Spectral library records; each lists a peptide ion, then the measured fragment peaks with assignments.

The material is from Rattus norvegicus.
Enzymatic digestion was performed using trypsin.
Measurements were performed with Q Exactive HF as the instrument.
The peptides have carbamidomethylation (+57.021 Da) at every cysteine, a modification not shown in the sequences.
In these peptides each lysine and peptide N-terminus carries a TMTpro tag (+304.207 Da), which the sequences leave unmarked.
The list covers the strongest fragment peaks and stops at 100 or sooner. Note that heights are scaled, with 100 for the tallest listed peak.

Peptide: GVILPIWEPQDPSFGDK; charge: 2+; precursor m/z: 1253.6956
(159.091, 1) immonium W
(183.149, 2) int LP-CO
(211.144, 2) int LP
(226.118, 1) int PQ
(230.170, 6)
(232.177, 1)
(233.180, 2)
(305.214, 5) intact tag
(316.129, 1) int WE
(341.145, 5) int PQD
(362.236, 11) b_1
(388.288, 3)
(397.223, 2) int PIW
(433.309, 10) a_2
(450.317, 1)
(451.320, 22) y_1
(460.299, 2)
(461.304, 39) b_2
(498.271, 1)
(504.209, 1) int PSFGD
(526.266, 8) int PIWE
(546.393, 8) a_3
(566.347, 5) y_2
(573.387, 3)
(574.388, 73) b_3
(623.368, 16) y_3
(639.350, 2)
(643.482, 1)
(650.314, 2)
(659.477, 9) a_4
(672.299, 1) int PQDPSF
(686.470, 5)
(687.472, 100) b_4
(722.346, 1)
(725.359, 2)
(770.436, 10) y_4
(784.525, 6) b_5
(794.383, 2)
(799.402, 2)
(844.347, 4)
(857.468, 4) y_5
(866.404, 5)
(869.614, 5) a_6
(896.609, 1)
(897.608, 21) b_6
(936.510, 4) y_6-H2O
(953.519, 4)
(954.520, 89) y_6
(979.488, 1)
(990.453, 1)
(1039.697, 2)
(1055.693, 4) a_7
(1065.497, 2)
(1069.548, 11) y_7
(1083.687, 7) b_7
(1134.522, 2)
(1138.537, 4)
(1180.580, 2) y_8-NH3
(1184.737, 2) a_8
(1197.612, 1) y_8
(1212.730, 17) b_8
(1259.623, 1)
(1275.646, 2)
(1294.659, 47) y_9
(1395.741, 1)
(1405.691, 4) y_10-H2O
(1423.702, 4) y_10
(1552.869, 4) b_11
(1609.781, 4) y_11
(1663.795, 1)
(1819.917, 7) y_13
(2505.383, 6)
Chance of being right: 99%

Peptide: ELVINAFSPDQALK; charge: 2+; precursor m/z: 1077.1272
(110.071, 15)
(120.081, 17) immonium F
(136.076, 11)
(138.055, 18)
(155.082, 4)
(159.092, 3)
(168.066, 5)
(169.134, 8)
(175.119, 8)
(186.076, 5)
(197.129, 5)
(204.087, 11)
(213.087, 3) int PD
(226.119, 4)
(230.170, 21)
(232.177, 4)
(233.180, 8)
(246.127, 6)
(254.150, 4)
(274.121, 3)
(298.212, 3)
(305.215, 18) intact tag
(323.225, 19)
(343.144, 3)
(348.257, 3)
(360.155, 5)
(388.288, 8)
(390.304, 4)
(406.262, 6) a_1
(412.182, 3) int PDQA
(418.299, 9)
(434.151, 6)
(434.257, 31) b_1
(440.283, 3)
(451.320, 61) y_1
(519.346, 8) a_2
(521.290, 4)
(547.341, 45) b_2
(564.404, 23) y_2
(580.364, 5)
(598.390, 4)
(618.415, 10) a_3
(635.441, 15) y_3
(646.410, 68) b_3
(651.399, 6)
(681.320, 12)
(731.499, 4) a_4
(732.364, 4)
(746.475, 9) y_4-NH3
(752.395, 4)
(759.494, 35) b_4
(763.500, 23) y_4
(778.462, 3)
(779.461, 6)
(780.388, 16)
(784.466, 5)
(845.543, 3) a_5
(866.492, 4)
(873.536, 30) b_5
(907.486, 4)
(911.428, 9)
(944.574, 35) b_6
(975.580, 56) y_6
(980.451, 6)
(980.592, 4)
(998.459, 5)
(1044.590, 3)
(1062.613, 29) y_7
(1068.632, 4)
(1069.123, 7)
(1081.586, 3)
(1091.643, 26) b_7
(1093.468, 4)
(1123.588, 3)
(1150.682, 3) a_8
(1160.662, 7) b_8-H2O
(1178.674, 24) b_8
(1202.549, 9)
(1209.682, 15) y_8
(1218.703, 3)
(1227.629, 3)
(1280.721, 12) y_9
(1352.803, 3)
(1377.741, 3) y_10-NH3
(1390.755, 8) b_10
(1394.762, 22) y_10
(1414.605, 4)
(1507.847, 14) y_11
(1518.809, 7) b_11
(1589.858, 5) b_12
(1607.922, 3)
(1702.937, 5) b_13
(1719.991, 4) y_13
(1861.815, 4)
(1981.101, 3)
(1993.127, 11)
(1995.104, 3)
(1996.132, 15)
(1999.144, 11)
(2153.271, 100)
Chance of being right: 99%

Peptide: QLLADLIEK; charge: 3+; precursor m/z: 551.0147
(110.071, 2)
(120.081, 5)
(136.076, 2)
(183.149, 2)
(185.128, 1) int LA
(187.071, 2) int AD
(189.087, 1)
(199.181, 3) int LL-CO
(201.123, 3) int DL-CO
(211.144, 1)
(215.139, 2) int IE-CO
(217.082, 3)
(227.176, 1) int LL
(229.118, 1) int DL
(230.170, 5)
(232.177, 1)
(233.180, 2)
(243.134, 2) int IE
(300.156, 5) int LAD
(305.215, 9) intact tag
(388.288, 5)
(404.284, 1)
(405.278, 2) a_1
(413.239, 1) int LLAD
(418.298, 1)
(433.273, 27) b_1
(451.320, 34) y_1
(461.305, 2)
(475.320, 1)
(518.362, 3) a_2
(519.343, 1)
(545.353, 1)
(546.357, 61) b_2
(562.352, 13) y_2-H2O
(576.368, 3)
(579.359, 1)
(580.363, 64) y_2
(591.306, 3)
(604.371, 1)
(618.415, 5)
(631.446, 3) a_3
(659.441, 32) b_3
(693.447, 22) y_3
(717.462, 1)
(723.437, 1)
(730.479, 12) b_4
(748.453, 1)
(749.456, 2)
(750.458, 3)
(773.515, 1)
(806.531, 2) y_4
(820.490, 1)
(821.496, 2)
(844.503, 1)
(845.505, 100) b_5
(903.586, 2)
(921.558, 2) y_5
(930.594, 3) a_6
(958.590, 17) b_6
(992.596, 1) y_6
Chance of being right: 99%